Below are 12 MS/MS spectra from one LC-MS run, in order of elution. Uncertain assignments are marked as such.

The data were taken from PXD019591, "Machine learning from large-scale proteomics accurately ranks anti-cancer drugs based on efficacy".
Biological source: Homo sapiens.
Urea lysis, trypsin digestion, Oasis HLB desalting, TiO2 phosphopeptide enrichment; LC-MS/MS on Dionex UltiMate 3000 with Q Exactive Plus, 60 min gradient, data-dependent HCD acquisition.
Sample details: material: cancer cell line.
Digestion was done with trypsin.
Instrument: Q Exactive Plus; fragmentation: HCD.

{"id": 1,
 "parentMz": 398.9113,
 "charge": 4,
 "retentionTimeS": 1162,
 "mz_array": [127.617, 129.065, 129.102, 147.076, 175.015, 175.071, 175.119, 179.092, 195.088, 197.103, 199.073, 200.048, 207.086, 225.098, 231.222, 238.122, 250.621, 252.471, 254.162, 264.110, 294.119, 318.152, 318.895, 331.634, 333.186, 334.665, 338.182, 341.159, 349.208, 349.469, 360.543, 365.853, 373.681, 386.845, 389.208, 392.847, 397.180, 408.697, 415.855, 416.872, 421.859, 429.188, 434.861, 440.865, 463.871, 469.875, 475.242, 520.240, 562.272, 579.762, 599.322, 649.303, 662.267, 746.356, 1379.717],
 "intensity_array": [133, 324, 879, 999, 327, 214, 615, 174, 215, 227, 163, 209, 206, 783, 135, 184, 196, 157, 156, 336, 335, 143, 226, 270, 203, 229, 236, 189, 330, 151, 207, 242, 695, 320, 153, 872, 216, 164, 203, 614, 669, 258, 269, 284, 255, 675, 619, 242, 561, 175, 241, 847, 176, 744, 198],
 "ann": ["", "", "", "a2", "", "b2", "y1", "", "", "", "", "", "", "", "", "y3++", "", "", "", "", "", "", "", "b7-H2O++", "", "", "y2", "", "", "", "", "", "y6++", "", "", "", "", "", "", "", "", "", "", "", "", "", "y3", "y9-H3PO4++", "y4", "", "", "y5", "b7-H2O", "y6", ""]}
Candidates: {"SSGSHSHS(+79.97)PSSHYR": "50%", "SSGSHS(+79.97)HSPSSHYR": "40%", "SSGS(+79.97)HSHSPSSHYR": "5%"}

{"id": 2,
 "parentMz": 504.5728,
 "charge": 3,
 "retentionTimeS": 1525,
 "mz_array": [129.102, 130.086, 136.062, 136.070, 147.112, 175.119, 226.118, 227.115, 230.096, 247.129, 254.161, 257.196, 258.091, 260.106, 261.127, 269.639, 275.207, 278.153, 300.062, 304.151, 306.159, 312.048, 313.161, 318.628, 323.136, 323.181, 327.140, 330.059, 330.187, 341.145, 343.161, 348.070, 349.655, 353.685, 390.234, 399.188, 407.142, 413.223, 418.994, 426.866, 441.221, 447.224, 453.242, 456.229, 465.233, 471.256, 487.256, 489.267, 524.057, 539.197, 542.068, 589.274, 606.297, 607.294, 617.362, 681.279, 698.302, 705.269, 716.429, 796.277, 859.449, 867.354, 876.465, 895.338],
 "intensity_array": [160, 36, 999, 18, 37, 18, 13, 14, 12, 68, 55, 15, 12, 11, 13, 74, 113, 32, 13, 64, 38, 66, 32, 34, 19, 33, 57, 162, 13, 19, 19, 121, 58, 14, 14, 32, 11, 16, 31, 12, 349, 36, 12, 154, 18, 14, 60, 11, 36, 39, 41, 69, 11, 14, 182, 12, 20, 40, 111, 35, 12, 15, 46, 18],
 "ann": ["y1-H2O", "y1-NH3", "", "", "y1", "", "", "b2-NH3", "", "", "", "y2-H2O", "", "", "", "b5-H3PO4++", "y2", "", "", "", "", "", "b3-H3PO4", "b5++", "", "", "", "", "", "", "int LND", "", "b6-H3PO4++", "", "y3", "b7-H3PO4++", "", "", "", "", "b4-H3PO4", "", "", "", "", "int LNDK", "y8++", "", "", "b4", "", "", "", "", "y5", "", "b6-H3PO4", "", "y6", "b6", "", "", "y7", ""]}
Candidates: {"SRS(+79.97)QPC(+57.02)VLNDKK": "80%", "S(+79.97)RSQPC(+57.02)VLNDKK": "20%"}

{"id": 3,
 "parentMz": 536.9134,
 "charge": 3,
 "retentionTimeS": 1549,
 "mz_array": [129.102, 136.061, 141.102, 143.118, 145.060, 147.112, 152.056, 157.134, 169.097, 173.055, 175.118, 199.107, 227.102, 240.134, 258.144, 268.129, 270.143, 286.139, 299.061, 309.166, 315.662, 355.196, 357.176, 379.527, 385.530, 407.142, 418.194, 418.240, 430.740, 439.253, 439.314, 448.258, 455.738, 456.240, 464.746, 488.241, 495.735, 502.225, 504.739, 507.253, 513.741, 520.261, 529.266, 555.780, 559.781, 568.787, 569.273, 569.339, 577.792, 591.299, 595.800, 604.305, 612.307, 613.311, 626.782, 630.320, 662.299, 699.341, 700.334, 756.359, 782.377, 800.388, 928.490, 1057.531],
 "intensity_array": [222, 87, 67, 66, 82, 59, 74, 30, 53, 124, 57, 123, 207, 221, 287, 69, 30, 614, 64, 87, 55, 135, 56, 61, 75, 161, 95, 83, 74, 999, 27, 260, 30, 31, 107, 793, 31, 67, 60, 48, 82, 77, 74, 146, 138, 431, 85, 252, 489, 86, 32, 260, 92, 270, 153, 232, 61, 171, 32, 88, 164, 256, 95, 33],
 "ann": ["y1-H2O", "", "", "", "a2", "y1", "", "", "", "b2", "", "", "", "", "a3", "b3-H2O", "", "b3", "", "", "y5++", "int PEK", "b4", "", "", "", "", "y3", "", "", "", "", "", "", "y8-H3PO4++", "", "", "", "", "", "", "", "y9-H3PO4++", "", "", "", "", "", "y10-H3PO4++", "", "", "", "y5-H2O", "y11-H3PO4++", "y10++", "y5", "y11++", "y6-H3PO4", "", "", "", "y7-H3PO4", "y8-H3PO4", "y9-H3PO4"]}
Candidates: {"DGLAPEKTS(+79.97)PDRDK": "95%"}

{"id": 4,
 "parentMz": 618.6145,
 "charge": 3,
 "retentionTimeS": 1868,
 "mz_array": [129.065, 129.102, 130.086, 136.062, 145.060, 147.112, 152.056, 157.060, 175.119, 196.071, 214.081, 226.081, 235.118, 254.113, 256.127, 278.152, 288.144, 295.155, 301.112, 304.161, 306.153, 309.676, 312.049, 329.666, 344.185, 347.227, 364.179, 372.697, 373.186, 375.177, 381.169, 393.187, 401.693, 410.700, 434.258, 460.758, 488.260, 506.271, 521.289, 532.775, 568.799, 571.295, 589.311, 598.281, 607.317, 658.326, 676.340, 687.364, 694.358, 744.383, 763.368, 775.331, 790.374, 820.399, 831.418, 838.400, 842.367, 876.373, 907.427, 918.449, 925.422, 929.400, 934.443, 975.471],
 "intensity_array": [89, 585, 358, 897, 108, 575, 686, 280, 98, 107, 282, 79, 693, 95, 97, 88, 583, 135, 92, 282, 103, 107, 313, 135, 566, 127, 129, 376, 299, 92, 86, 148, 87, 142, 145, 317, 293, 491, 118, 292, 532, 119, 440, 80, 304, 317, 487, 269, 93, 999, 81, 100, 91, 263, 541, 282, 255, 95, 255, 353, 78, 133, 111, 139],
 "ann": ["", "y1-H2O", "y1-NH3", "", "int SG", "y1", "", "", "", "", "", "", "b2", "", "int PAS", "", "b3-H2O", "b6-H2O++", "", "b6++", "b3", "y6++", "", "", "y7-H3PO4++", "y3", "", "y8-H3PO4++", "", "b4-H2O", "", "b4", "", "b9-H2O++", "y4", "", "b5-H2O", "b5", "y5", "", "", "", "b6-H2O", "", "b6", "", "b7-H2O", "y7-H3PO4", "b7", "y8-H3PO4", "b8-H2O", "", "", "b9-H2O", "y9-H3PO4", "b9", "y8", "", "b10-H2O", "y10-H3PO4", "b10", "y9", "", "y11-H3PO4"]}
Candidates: {"HPASLTSSGSSGS(+79.97)PSSSIK": "90%", "HPASLTSSGSSGSPS(+79.97)SSIK": "5%"}

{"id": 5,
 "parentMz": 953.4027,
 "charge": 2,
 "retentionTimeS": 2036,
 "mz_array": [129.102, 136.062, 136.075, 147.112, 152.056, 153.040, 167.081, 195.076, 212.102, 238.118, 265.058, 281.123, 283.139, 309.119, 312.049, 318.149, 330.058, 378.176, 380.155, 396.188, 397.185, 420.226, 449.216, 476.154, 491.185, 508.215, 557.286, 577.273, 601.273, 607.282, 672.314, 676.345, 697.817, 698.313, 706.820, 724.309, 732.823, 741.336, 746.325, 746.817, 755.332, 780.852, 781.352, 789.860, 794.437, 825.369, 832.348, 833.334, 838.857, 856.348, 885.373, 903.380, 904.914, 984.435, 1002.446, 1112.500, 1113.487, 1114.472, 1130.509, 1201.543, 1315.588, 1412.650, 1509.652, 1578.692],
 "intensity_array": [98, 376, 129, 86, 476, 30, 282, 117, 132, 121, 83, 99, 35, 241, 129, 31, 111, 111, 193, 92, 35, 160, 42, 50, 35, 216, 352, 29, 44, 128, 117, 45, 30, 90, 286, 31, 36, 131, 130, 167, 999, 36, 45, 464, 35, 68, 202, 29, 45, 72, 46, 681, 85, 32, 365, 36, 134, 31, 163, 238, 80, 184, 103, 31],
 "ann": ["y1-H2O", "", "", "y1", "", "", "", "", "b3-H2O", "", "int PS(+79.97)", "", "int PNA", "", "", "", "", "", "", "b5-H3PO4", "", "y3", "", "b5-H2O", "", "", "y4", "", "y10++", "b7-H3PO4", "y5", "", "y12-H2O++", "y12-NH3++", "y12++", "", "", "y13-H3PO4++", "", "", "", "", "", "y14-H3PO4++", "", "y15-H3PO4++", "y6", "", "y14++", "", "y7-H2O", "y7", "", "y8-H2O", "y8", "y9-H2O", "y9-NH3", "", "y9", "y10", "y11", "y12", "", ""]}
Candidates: {"ASAPS(+79.97)PNAQVAC(+57.02)DHC(+57.02)LK": "99%"}

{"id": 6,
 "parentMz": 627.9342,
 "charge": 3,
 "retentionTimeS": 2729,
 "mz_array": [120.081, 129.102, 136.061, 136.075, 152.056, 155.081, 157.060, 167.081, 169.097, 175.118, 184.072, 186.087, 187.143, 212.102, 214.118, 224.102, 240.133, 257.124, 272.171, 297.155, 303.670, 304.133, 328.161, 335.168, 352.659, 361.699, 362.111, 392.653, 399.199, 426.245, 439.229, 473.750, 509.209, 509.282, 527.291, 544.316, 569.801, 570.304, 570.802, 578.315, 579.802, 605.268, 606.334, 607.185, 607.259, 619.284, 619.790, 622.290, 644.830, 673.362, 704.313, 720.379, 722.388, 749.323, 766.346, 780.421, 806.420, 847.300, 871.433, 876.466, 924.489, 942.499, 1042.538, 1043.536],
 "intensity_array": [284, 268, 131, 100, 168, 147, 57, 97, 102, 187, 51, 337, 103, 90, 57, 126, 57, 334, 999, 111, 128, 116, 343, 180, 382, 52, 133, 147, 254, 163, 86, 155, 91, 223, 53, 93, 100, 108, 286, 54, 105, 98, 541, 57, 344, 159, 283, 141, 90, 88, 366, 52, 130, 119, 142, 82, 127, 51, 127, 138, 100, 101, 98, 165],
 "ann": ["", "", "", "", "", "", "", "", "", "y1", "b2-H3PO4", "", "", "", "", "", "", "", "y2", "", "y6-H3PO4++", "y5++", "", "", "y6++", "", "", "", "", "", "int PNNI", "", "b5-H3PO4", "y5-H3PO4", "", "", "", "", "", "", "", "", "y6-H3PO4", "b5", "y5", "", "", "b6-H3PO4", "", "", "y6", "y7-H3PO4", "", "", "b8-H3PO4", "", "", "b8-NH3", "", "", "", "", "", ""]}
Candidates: {"NS(+79.97)PNNISGISNPPGT(+79.97)PR": "99%"}

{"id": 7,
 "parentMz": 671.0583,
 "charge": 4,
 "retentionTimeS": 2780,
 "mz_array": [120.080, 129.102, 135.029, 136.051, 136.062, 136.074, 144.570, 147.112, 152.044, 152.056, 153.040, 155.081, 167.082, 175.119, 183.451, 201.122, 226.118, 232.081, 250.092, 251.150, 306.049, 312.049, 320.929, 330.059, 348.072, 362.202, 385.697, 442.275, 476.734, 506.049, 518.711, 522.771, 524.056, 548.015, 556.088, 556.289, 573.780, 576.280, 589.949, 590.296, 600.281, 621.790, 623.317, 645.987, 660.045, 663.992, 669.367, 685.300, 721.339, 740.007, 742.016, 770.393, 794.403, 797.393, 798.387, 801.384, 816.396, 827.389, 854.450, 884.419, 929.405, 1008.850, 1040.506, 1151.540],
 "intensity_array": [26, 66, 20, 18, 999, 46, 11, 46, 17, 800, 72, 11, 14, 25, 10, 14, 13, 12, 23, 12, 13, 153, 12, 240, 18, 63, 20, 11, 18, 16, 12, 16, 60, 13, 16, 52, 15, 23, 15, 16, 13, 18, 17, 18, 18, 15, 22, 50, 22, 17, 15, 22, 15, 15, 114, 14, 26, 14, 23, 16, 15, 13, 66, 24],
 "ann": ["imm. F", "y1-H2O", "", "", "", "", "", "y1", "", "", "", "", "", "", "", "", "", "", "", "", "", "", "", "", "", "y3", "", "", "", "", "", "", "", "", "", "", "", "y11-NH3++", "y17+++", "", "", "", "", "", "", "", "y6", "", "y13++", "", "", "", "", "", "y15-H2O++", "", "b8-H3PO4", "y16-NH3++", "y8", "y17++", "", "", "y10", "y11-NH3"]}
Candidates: {"EGSGRFS(+79.97)LPGATC(+57.02)LQGEGQGHLSQK": "55%", "EGS(+79.97)GRFSLPGATC(+57.02)LQGEGQGHLSQK": "30%"}

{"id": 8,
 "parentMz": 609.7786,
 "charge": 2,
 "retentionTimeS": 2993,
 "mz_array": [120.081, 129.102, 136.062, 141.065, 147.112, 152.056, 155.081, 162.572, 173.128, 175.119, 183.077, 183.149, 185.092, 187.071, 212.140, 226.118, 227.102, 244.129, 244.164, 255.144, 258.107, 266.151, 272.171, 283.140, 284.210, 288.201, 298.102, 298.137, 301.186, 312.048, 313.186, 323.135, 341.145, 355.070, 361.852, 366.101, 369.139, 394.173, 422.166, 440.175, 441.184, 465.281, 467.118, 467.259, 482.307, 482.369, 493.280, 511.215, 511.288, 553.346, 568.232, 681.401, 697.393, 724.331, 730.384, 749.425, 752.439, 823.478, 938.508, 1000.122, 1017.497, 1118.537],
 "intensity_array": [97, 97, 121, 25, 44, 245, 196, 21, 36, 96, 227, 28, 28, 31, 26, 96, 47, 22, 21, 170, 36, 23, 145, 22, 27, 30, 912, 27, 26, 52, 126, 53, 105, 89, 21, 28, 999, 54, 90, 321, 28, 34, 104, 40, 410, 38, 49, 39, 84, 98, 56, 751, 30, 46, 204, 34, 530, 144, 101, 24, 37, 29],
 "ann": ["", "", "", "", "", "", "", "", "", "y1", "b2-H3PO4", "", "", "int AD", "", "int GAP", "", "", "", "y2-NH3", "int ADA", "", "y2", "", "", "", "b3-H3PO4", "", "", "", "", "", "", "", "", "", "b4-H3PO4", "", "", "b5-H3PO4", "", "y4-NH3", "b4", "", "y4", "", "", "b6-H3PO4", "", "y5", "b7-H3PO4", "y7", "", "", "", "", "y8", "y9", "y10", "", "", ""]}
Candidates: {"(+42.01)-S(+79.97)ADAAAGAPLPR": "99%"}

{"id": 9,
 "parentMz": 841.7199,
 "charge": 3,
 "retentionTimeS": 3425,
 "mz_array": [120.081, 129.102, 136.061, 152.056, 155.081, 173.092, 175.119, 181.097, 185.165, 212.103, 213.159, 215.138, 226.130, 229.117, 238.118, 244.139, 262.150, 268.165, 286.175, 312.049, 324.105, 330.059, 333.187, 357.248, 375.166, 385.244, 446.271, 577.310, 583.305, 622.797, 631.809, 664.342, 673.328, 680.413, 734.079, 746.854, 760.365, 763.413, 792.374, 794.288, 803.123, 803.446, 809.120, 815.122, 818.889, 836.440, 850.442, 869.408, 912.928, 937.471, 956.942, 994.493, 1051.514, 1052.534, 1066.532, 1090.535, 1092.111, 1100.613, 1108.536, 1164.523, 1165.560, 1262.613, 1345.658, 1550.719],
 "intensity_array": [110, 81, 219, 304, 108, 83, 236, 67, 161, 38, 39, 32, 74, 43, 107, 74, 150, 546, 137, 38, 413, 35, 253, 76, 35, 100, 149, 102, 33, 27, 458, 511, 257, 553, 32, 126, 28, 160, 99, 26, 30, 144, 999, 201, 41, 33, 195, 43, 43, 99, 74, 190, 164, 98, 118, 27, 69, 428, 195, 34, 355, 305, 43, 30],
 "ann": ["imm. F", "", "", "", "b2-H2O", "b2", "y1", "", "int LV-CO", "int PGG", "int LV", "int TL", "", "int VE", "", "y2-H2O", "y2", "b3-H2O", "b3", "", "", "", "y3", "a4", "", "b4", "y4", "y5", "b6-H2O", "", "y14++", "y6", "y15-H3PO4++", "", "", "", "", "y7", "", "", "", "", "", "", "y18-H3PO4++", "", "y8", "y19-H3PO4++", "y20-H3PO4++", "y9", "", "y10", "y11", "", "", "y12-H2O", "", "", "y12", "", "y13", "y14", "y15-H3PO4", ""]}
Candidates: {"ATLVESSTSGFT(+79.97)PGGGGSSVSMIASR": "95%"}

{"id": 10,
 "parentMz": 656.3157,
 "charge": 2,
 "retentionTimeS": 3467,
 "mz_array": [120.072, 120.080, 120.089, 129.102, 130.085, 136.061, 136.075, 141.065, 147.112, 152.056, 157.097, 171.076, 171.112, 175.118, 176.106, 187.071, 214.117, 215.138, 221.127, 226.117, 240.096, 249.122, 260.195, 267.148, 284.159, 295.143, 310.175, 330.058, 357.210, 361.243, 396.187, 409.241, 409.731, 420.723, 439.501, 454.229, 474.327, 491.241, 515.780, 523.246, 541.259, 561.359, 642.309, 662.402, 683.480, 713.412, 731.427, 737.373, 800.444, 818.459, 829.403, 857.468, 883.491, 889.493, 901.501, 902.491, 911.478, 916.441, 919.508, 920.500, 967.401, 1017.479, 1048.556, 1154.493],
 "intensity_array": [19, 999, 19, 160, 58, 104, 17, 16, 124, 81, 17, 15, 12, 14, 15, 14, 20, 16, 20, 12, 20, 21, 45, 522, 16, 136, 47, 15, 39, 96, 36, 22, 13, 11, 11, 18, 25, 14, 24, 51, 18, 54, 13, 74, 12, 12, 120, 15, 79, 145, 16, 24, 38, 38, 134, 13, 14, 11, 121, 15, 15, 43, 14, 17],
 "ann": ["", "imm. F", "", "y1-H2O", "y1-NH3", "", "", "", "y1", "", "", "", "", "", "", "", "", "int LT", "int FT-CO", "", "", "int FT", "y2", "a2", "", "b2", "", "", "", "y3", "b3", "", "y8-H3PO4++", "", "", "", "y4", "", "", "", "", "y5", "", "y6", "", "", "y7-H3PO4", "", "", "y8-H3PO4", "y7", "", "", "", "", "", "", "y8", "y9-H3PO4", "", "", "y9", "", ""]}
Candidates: {"FFTSS(+79.97)TSLTLK": "95%"}

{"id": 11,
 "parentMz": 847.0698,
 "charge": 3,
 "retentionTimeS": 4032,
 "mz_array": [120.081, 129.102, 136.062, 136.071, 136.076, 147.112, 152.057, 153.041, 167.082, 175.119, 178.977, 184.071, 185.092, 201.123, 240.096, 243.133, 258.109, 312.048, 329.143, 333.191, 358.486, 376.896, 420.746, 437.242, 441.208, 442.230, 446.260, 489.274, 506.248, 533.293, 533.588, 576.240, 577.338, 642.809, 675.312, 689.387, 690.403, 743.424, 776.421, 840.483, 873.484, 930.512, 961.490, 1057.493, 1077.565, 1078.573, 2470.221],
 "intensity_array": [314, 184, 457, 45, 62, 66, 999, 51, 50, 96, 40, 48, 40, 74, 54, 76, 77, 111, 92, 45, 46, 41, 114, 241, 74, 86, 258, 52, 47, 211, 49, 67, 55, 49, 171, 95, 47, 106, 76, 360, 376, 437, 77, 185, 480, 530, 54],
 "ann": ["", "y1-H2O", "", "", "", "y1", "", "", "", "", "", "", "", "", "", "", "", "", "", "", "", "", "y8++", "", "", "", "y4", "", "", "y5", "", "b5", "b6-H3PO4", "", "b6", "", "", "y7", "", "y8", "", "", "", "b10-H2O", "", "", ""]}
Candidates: {"T(+79.97)PSPLVLEGTIEQSS(+79.97)PPLSPTTK": "30%", "TPS(+79.97)PLVLEGTIEQSS(+79.97)PPLSPTTK": "25%", "T(+79.97)PSPLVLEGTIEQS(+79.97)SPPLSPTTK": "15%", "TPS(+79.97)PLVLEGTIEQS(+79.97)SPPLSPTTK": "15%"}

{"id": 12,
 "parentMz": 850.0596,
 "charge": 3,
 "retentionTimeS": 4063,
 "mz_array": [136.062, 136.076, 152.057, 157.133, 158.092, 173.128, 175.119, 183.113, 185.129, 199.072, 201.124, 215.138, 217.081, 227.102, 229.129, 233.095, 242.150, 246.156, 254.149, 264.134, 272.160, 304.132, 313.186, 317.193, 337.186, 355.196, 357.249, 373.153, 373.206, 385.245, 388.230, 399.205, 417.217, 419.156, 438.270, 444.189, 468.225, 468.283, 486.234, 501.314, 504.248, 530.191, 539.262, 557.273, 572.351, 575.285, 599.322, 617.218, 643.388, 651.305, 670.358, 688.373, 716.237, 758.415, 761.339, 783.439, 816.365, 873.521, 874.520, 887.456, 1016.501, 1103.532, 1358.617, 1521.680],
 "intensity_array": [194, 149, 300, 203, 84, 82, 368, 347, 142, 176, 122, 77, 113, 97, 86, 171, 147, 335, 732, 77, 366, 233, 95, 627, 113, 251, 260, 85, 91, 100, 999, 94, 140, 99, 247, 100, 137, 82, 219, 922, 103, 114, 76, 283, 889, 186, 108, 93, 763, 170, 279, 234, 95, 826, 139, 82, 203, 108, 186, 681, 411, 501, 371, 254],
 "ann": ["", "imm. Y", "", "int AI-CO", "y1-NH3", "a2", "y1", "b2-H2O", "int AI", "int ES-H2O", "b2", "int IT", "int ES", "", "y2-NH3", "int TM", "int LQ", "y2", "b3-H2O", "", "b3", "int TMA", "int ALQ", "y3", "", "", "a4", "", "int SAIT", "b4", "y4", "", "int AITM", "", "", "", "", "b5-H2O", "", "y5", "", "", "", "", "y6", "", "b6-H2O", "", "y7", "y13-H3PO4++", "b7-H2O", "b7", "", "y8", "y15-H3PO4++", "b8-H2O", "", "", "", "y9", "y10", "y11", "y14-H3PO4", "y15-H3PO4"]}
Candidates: {"LSAITMALQYGS(+79.97)ESEEDAALAAAR": "98%"}